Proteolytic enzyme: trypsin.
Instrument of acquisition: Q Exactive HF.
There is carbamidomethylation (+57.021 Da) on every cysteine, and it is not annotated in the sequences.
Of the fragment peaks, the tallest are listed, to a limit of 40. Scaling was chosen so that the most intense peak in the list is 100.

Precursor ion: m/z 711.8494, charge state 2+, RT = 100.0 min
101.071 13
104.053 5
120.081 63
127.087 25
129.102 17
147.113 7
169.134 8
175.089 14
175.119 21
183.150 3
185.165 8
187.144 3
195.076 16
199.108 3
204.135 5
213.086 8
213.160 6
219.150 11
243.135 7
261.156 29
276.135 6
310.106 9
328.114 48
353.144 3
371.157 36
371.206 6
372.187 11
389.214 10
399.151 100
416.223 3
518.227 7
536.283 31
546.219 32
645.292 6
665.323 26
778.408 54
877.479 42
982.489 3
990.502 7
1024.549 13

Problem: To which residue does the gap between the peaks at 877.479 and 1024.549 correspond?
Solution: Observed 147.070, residue mass 147.068, matched to phenylalanine (F).

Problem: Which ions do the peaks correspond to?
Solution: 147.113 y1 | 204.135 y2 | 261.156 y3 | 389.214 y4 | 536.283 y5 | 665.323 y6 | 778.408 y7 | 877.479 y8 | 1024.549 y9 | 213.086 b2 | 328.114 b3 | 399.151 b4 | 546.219 b5 | 645.292 b6 | 129.102 y1-H2O | 371.206 y4-H2O | 372.187 y4-NH3 | 195.076 b2-H2O | 310.106 b3-H2O | 371.157 a4 | 518.227 a5 | 185.165 int(VL-CO) | 213.160 int(VL) | 243.135 int(LE) | 276.135 int(FQ) | 101.071 imm(Q) | 120.081 imm(F)

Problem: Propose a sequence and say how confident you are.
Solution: (-17.03)-QTDAFVLEFQGGK
Confidence: 0.99

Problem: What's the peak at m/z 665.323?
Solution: m/z 665.323 is y6: the last 6 residues (EFQGGK), charge 1+.

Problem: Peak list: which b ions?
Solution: b2, b3, b4, b5 and b6.